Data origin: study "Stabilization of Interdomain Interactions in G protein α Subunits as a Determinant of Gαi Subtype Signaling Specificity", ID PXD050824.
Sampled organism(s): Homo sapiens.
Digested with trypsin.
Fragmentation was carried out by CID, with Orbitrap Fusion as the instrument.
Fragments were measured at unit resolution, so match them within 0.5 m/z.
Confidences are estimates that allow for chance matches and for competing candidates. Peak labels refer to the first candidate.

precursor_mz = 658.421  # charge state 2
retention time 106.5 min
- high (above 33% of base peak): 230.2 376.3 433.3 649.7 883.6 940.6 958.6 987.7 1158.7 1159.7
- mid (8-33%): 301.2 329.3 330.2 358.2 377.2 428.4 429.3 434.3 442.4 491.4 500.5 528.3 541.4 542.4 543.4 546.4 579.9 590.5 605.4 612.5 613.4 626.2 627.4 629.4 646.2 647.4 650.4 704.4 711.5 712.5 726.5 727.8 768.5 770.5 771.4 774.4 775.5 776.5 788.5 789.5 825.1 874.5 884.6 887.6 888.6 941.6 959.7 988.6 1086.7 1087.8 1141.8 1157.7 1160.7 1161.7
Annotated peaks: 376.3 y1 +K[TMT6plex], 433.3 y2 +G, 605.4 y4 +GN[Deamidated], 704.4 y5 +V, 775.5 y6 +A, 874.5 y7 +V, 987.7 y8 +L, 329.3 b1 +[TMT6plex]-V, 442.4 b2 +L, 541.4 b3 +V, 612.5 b4 +A, 711.5 b5 +V, 768.5 b6 +G, 883.6 b7 +N[Deamidated], 940.6 b8 +G, 358.2 y1-H2O, 301.2 a1, 649.7 prec-H2O^2, 377.2 y1 iso1, 434.3 y2 iso1, 613.4 b4 iso1, 712.5 b5 iso1, 776.5 y6 iso1, 884.6 b7 iso1, 941.6 b8 iso1, 988.6 y8 iso1
Interpretation: [TMT6plex]-VLVAVGN[Deamidated]GK[TMT6plex]
Confidence: 99%
Modified residues: a TMT 6/10/11-plex tag on the N-terminus, deamidation on N7 and a TMT 6/10/11-plex tag on K9
Chemical formula: C54[13C]8H108N12[15N]2O16
Calculated monoisotopic mass: 1314.8277 Da
Cleavages seen: 8 of 8
Protein: Small ribosomal subunit protein uS5m (MRPS5, P82675)
Taxon: Homo sapiens
Precursor neutral mass: 1314.827 Da